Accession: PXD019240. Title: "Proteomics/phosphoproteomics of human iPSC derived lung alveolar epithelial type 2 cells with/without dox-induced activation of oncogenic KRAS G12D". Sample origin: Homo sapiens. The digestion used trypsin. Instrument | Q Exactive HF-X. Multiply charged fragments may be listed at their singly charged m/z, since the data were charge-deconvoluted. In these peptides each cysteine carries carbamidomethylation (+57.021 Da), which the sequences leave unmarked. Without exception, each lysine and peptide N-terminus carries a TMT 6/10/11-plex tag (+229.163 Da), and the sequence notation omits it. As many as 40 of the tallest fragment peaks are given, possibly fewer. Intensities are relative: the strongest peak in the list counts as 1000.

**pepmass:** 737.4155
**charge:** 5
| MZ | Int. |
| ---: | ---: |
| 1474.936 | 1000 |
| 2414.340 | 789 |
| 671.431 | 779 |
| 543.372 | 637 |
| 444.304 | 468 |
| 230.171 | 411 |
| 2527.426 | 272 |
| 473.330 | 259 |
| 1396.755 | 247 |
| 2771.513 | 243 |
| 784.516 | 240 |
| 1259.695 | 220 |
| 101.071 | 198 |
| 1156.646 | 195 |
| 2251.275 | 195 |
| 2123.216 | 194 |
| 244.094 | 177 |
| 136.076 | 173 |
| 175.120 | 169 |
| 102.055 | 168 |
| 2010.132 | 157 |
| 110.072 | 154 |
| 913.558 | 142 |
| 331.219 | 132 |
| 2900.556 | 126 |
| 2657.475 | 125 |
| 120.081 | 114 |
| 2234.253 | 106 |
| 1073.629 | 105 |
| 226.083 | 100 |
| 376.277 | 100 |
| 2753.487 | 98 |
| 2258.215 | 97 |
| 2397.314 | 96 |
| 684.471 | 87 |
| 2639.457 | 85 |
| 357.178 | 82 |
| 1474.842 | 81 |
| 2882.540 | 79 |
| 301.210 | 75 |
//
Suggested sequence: TIVQLENEIYQIKQQHGEANKENIR
Estimated probability: 0.99
Precursor mass error: +0.0 ppm; Bond coverage: 15 of 24; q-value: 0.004; Source protein: Pre-mRNA-splicing factor SPF27 (BCAS2, O75934); Taxon: Homo sapiens
Ions assigned: y1 175.120; y7 1073.629; y9 1259.695; y10 1396.755; y13 2010.132; y14 2123.216; y15 2251.275; y16 2414.340; y17 2527.426; b1 331.219; b2 444.304; b3 543.372; b4 671.431; b5 784.516; b6 913.558; b8 1156.646; y15-NH3 2234.253; y16-NH3 2397.314; y18-NH3 2639.457; y19-NH3 2753.487; y20-NH3 2882.540; internal EN-H2O 226.083; internal EN 244.094; internal LEN 357.178; immonium Q 101.071; immonium E 102.055; immonium H 110.072; immonium Y 136.076; whole tag 230.171